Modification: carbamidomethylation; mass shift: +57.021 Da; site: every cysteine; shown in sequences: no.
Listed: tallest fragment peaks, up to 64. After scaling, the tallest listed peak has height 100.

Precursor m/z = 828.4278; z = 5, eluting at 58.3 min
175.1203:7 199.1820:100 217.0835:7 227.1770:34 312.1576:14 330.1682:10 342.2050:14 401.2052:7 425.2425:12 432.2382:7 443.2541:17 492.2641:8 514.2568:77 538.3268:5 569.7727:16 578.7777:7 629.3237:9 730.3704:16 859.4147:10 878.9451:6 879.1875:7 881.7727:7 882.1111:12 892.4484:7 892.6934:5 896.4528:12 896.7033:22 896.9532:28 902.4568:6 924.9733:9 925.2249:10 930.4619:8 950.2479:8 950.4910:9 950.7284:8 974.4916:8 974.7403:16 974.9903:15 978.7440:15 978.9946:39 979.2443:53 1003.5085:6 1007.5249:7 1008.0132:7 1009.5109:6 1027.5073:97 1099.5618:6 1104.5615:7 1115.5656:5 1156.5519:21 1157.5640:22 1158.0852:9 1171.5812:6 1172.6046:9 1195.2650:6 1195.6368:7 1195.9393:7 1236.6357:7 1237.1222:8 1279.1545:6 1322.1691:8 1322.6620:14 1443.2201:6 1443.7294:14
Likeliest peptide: LIDTIASEIGELKQEMVRTDVNLENGLEPAETHSMVR 0.90
Modifications: none | Protein's organism: Homo sapiens
Identified fragments: a2 199.1820, y9 1027.5073, y9(2+) 514.2568, b2 227.1770, y10+i 1157.5640, y10 1156.5519, b4 443.2541, y10-H2O(2+) 569.7727, y6 730.3704, IDT-H2O internal 312.1576, b3 342.2050, b4-H2O 425.2425, IDT internal 330.1682, y7 859.4147, y5 629.3237, y4 492.2641, y8 930.4619, y10(2+) 578.7777, y1 175.1203, DT internal 217.0835, DTIA internal 401.2052, b5-H2O 538.3268

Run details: Organism of origin: Homo sapiens. The protease used was trypsin. Fragmentation | HCD.